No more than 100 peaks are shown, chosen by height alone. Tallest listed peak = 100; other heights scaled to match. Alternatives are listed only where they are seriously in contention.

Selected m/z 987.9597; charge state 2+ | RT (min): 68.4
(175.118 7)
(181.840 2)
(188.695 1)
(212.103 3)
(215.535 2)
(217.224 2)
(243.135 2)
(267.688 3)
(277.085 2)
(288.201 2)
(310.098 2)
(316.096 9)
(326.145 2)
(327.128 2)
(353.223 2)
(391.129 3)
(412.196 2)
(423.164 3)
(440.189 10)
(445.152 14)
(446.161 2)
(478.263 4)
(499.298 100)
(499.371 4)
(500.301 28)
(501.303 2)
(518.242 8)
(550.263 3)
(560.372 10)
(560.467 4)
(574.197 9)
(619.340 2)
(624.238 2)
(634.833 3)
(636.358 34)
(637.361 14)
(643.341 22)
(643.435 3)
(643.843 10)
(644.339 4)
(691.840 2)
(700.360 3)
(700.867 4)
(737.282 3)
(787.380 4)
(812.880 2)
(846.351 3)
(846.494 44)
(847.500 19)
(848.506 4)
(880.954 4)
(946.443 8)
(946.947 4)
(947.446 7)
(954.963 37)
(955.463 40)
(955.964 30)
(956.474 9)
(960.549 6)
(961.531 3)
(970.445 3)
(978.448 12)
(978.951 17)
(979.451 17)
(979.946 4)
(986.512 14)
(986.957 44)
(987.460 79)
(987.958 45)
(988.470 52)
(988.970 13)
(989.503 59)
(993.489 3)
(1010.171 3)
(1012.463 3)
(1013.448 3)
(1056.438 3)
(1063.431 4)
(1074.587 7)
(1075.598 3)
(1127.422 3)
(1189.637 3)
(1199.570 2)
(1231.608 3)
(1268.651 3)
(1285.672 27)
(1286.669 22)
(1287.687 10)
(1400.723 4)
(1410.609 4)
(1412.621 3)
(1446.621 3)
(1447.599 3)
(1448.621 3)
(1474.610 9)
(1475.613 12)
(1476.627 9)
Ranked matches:
- QWMEN[Deamidated]PNNNPIHPNLR (confidence 55%)
- Q[Deamidated]WMENPNNNPIHPNLR (confidence 35%)
Taxon: Homo sapiens
Explained peaks, taking the likeliest candidate: y1 = 175.118; internal-PN = 212.103; y2 = 288.201; internal-PNN = 326.145; internal-N[Deamidated]PN = 327.128; internal-PNNN = 440.189; y4 = 499.298; y4 iso1 = 500.301; y4 iso2 = 501.303; y5-17 = 619.340; y11-17^2 = 634.833; y5 = 636.358; y5 iso1 = 637.361; y11^2 = 643.341; y11^2 iso1 = 643.843; y11^2 iso2 = 644.339; y12^2 = 700.867; y7 = 846.494; y7 iso1 = 847.500; y7 iso2 = 848.506; y8 = 960.549; p-18^2 = 978.951; p-18^2 iso1 = 979.451; p-18^2 iso2 = 979.946; y9 = 1074.587; y9 iso1 = 1075.598; y11-17 = 1268.651; y11 = 1285.672; y11 iso1 = 1286.669; y12 = 1400.723

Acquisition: Sampled organism(s): Homo sapiens. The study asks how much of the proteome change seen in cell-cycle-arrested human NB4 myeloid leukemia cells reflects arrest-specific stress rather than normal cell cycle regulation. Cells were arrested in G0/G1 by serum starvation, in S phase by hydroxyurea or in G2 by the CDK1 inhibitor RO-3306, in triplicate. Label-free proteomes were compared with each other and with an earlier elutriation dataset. Sample conditions: strain: NB4; material: cells; medium: RPMI-1640; method: label-free nanoLC-MS/MS, Q Exactive, Top10 HCD. The peptides result from digestion with trypsin. Frag. method: HCD.